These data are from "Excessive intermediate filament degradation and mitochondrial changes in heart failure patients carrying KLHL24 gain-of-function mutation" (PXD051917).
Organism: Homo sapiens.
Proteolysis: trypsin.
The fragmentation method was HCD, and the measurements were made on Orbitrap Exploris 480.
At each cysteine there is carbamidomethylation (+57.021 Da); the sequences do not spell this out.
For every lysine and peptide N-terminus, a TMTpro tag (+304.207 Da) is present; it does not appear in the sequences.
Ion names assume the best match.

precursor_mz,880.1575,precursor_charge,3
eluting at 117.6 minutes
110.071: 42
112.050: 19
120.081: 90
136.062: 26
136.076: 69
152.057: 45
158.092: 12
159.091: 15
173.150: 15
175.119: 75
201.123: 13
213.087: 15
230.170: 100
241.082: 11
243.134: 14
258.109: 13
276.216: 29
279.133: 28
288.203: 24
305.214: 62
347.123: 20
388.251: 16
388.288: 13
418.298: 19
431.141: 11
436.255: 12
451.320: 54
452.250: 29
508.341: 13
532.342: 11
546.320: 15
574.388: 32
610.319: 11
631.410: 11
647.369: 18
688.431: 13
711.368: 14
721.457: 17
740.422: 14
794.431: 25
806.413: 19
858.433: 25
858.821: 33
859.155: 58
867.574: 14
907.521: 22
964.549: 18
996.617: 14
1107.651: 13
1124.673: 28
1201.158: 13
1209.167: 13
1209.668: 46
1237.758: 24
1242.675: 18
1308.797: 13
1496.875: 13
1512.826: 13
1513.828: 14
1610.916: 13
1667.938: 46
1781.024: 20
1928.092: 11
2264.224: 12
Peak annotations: 120.081 = imm F | 158.092 = y1-NH3 | 175.119 = y1 | 305.214 = tag ion | 452.250 = b1 | 546.320 = b3-CH4SO | 610.319 = b3 | 647.369 = b4-CH4SO | 711.368 = b4 | 740.422 = y10-NH3^2+ | 858.433 = b5 | 858.821 = p-CH4SO^3+ | 859.155 = p-CH4SO^3+ isotope | 867.574 = y4 | 907.521 = b6-CH4SO | 964.549 = y14^2+ | 996.617 = y5 | 1107.651 = y6-NH3 | 1124.673 = y6 | 1237.758 = y7 | 1308.797 = y8 | 1496.875 = y10 | 1610.916 = y11 | 1667.938 = y12 | 1781.024 = y13 | 1928.092 = y14
Ranking:
1) M(ox)SATFIGNSTAIQELFKR (40%)
2) M(ox)ASTFIGNSTAIQELFKR (25%)
3) MSSTFIGNSTAIQELFKR (20%)
Neutral mass: 2637.451 Da